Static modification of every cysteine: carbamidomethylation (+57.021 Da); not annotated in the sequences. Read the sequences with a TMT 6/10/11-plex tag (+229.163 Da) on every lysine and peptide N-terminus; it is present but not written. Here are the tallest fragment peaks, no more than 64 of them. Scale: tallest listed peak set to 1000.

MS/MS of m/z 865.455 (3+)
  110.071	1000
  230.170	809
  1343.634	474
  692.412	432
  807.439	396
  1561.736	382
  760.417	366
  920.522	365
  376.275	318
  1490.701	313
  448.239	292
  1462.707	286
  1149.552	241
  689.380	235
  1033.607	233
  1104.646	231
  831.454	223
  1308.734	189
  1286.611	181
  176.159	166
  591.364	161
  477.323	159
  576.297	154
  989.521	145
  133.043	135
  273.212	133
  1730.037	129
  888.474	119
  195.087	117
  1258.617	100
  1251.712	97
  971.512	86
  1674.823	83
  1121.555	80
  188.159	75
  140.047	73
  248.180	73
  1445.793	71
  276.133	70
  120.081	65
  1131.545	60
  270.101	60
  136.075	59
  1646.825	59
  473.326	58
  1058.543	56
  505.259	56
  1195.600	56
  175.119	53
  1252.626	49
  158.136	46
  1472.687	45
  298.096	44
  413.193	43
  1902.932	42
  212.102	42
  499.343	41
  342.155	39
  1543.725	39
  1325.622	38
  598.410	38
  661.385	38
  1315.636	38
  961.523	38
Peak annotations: [(376.275, "y1 +K"), (477.323, "y2 +T"), (591.364, "y3 +N"), (692.412, "y4 +T"), (807.439, "y5 +D"), (920.522, "y6 +L"), (1033.607, "y7 +L"), (1104.646, "y8 +A"), (1251.712, "y9 +F"), (1308.734, "y10 +G"), (1445.793, "y11 +H"), (448.239, "b1 +W[Dioxidation]"), (505.259, "b2 +G"), (576.297, "b3 +A"), (689.380, "b4 +L"), (760.417, "b5 +A"), (831.454, "b6 +A"), (888.474, "b7 +G"), (989.521, "b8 +T"), (1149.552, "b9 +C"), (1286.611, "b10 +H"), (1343.634, "b11 +G"), (1490.701, "b12 +F"), (1561.736, "b13 +A"), (1674.823, "b14 +L"), (1902.932, "b16 +LD"), (971.512, "b8-H2O"), (1131.545, "b9-H2O"), (1325.622, "b11-H2O"), (1472.687, "b12-H2O"), (1543.725, "b13-H2O"), (661.385, "a4"), (961.523, "a8"), (1121.555, "a9"), (1258.617, "a10"), (1315.636, "a11"), (1462.707, "a12"), (1646.825, "a14"), (195.087, "int. HG"), (270.101, "int. CH-CO"), (276.133, "int. GFA"), (298.096, "int. CH"), (342.155, "int. HGF"), (413.193, "int. HGFA"), (110.071, "imm(H)"), (120.081, "imm(F)"), (133.043, "imm(C(cam))"), (230.170, "tag ion")]
Candidates:
1. W[Dioxidation]GALAAGTCHGFALLDTNTK (prob. 90%)
Modifications: dioxidation on W1 | Calculated mass: 2593.3365 Da | Share of listed intensity explained: 89% | Backbone bonds with an ion: 19 of 19 | Protein: Lethal giant larvae homologue 2 domain-containing protein (NEMVEDRAFT_v1g85009, A7RKR7)

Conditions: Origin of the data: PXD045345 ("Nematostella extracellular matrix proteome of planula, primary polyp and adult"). Source species: Nematostella vectensis. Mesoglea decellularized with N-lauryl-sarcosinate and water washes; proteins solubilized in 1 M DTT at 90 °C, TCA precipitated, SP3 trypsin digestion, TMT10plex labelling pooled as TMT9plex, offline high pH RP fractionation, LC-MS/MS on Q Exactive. Conditions of this sample: material: decellularized mesoglea (extracellular matrix). Digest: trypsin. Recorded on Q Exactive.